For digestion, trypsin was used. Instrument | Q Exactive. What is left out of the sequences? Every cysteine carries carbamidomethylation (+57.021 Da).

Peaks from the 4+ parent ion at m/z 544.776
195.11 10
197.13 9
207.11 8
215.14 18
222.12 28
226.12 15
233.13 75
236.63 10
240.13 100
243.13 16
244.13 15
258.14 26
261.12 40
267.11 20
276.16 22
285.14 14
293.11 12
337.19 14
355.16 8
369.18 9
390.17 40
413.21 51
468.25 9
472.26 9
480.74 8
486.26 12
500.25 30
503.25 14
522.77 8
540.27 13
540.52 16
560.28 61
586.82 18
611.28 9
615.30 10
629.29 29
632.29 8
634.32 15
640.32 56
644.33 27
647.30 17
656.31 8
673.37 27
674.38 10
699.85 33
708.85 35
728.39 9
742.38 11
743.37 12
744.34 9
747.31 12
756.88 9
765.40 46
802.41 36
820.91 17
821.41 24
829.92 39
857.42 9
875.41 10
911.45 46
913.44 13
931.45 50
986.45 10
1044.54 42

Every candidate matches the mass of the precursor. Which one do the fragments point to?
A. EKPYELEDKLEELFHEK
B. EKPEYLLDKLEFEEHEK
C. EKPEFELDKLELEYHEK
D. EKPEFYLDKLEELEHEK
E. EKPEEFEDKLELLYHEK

Best fit: A

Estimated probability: 99%
Annotation:
276.16  y2
413.21  y3
207.11  y3²⁺
560.28  y4
673.37  y5
337.19  y5²⁺
802.41  y6
931.45  y7
1044.54  y8
522.77  y8²⁺
586.82  y9²⁺
644.33  y10²⁺
708.85  y11²⁺
765.40  y12²⁺
829.92  y13²⁺
911.45  y14²⁺
640.32  y15³⁺
258.14  b2
647.30  b5
634.32  b15³⁺
913.44  y7-H2O
699.85  y11-H2O²⁺
756.88  y12-NH3²⁺
820.91  y13-H2O²⁺
821.41  y13-NH3²⁺
240.13  b2-H2O
500.25  b4-H2O
629.29  b5-H2O
742.38  b6-H2O
743.37  b6-NH3
986.45  b8-H2O
540.27  p-H2O⁴⁺
540.52  p-NH3⁴⁺
215.14  internal-EL-CO
233.13  internal-PY-CO
243.13  internal-EL
244.13  internal-DK
261.12  internal-PY
267.11  internal-HE
285.14  internal-FH
293.11  internal-YE
390.17  internal-PYE
486.26  internal-LEDK
503.25  internal-PYEL
632.29  internal-PYELE